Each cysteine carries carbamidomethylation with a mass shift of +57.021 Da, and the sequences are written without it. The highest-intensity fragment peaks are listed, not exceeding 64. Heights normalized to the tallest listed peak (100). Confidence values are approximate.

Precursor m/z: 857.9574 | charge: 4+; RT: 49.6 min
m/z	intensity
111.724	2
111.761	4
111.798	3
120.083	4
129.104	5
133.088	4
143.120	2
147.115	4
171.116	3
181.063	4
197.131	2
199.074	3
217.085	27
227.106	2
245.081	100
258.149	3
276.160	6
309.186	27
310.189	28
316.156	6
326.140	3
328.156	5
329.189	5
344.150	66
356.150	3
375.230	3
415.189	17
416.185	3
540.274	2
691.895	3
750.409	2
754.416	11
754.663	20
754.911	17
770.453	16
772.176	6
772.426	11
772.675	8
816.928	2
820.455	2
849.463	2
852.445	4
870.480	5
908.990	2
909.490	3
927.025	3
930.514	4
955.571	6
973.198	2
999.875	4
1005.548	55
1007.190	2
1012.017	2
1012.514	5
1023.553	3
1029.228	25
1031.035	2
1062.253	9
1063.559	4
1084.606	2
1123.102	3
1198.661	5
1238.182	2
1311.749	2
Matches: {"DEVAPEELAHEKEVLTQQALNEGKPANIVEK": "99%"}
Modified residues: none
Chemical formula: C148H242N40O53
Theoretical neutral mass: 3427.7471 Da
Precursor mass error: +15.6 ppm
Matched intensity: 69%
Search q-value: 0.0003
Protein match: Elongation factor Ts (tsf, A0A1D2K631)
Species: Brochothrix thermosphacta
Order not shown by the fragments: D1-E2, E6-L8, H10-V14, T16-Q18, G23-K24, P25-I28
Labelled peaks:
111.724	2	n/a
111.761	4	n/a
111.798	3	n/a
120.083	4	n/a
129.104	5	y1-H2O
133.088	4	n/a
143.120	2	int VA-CO
147.115	4	y1
171.116	3	int VA
181.063	4	n/a
197.131	2	n/a
199.074	3	n/a
217.085	27	a2
227.106	2	int PE
245.081	100	b2
258.149	3	y2-H2O
276.160	6	y2
309.186	27	n/a
310.189	28	n/a
316.156	6	a3
326.140	3	b3-H2O
328.156	5	n/a
329.189	5	n/a
344.150	66	b3
356.150	3	int PEE
375.230	3	y3
415.189	17	b4
416.185	3	n/a
540.274	2	int PEELA
691.895	3	y13++
750.409	2	n/a
754.416	11	n/a
754.663	20	n/a
754.911	17	n/a
770.453	16	y7
772.176	6	y28++++
772.426	11	y28++++ 13C
772.675	8	y28++++ 13C2
816.928	2	n/a
820.455	2	n/a
849.463	2	y23+++
852.445	4	n/a
870.480	5	y16++
908.990	2	n/a
909.490	3	n/a
927.025	3	y17++
930.514	4	n/a
955.571	6	y9
973.198	2	y26+++
999.875	4	n/a
1005.548	55	y27+++
1007.190	2	n/a
1012.017	2	n/a
1012.514	5	n/a
1023.553	3	n/a
1029.228	25	y28+++
1031.035	2	n/a
1062.253	9	y29+++
1063.559	4	n/a
1084.606	2	y10
1123.102	3	n/a
1198.661	5	y11
1238.182	2	y22++
1311.749	2	y12

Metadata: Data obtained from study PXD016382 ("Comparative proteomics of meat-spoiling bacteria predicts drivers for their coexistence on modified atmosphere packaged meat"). Sample conditions: material: bacterial cells; medium: meat simulation medium; time: exponential growth phase. The protease here was trypsin. Instrument: Q Exactive HF-X (fragmentation by HCD).